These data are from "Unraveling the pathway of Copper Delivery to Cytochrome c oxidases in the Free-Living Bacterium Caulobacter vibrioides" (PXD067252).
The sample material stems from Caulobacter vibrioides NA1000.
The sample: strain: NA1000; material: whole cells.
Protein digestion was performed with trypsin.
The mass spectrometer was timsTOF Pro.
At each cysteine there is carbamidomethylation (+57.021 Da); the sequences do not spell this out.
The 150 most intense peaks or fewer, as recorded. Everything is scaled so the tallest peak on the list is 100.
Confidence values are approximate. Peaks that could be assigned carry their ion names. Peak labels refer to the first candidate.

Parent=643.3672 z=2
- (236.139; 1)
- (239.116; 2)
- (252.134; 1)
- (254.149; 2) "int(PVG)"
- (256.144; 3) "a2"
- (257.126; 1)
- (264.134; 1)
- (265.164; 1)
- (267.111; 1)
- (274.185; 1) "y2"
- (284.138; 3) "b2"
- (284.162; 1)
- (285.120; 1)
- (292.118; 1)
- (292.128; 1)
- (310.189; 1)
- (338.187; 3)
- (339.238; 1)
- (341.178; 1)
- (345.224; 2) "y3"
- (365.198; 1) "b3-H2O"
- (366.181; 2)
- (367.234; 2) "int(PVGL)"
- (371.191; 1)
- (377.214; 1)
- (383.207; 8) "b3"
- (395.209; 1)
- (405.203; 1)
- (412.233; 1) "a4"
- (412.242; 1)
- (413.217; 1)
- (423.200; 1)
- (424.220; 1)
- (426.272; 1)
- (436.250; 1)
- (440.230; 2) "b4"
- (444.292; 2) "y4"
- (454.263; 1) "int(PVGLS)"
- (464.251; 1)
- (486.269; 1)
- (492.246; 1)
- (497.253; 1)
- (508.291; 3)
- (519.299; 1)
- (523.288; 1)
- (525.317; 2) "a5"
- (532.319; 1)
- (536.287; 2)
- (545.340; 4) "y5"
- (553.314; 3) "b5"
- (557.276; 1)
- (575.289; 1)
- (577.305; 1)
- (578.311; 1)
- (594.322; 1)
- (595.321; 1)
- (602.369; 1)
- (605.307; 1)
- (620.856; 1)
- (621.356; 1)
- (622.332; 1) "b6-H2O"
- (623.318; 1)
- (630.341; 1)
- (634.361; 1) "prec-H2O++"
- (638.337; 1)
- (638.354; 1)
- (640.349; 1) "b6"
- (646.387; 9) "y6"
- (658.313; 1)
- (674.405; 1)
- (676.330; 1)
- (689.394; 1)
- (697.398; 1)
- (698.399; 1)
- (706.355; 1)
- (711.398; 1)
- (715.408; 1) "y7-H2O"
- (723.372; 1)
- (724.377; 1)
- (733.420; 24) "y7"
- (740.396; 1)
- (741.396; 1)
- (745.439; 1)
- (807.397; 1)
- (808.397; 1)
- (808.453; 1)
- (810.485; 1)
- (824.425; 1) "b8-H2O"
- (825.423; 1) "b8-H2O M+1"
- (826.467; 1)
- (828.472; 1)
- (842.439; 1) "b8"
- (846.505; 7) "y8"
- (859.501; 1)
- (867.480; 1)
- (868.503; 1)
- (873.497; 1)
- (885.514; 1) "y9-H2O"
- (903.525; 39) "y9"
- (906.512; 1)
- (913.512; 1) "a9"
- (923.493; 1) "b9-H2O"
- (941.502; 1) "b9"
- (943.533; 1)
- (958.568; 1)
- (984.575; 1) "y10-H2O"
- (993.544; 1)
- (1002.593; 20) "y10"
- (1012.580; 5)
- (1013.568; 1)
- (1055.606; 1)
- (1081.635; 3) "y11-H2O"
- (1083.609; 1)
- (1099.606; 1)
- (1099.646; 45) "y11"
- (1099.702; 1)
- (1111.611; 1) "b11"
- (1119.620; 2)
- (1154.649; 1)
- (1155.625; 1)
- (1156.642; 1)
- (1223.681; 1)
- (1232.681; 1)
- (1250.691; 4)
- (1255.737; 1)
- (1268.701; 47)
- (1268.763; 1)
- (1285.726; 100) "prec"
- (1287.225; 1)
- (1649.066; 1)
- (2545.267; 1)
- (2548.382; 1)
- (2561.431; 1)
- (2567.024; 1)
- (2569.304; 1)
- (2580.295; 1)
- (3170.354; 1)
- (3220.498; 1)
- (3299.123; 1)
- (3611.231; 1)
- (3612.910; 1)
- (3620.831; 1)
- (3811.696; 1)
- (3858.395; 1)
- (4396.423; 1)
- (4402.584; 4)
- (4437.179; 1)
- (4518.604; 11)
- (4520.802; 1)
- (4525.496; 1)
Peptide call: WPVGLSTTVAVR (confident, 99%)
Modifications: none | Molecular formula: C59H96N16O16 | Error: +0.6 ppm | Explained intensity: 70% | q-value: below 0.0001 | Protein match: Vitamin B12 receptor (CCNA_01826, A0A0H3C7I0) | Location: 571-582 | Organism: Caulobacter vibrioides | Observed mass: 1284.720 Da | Residues the ladder does not order: none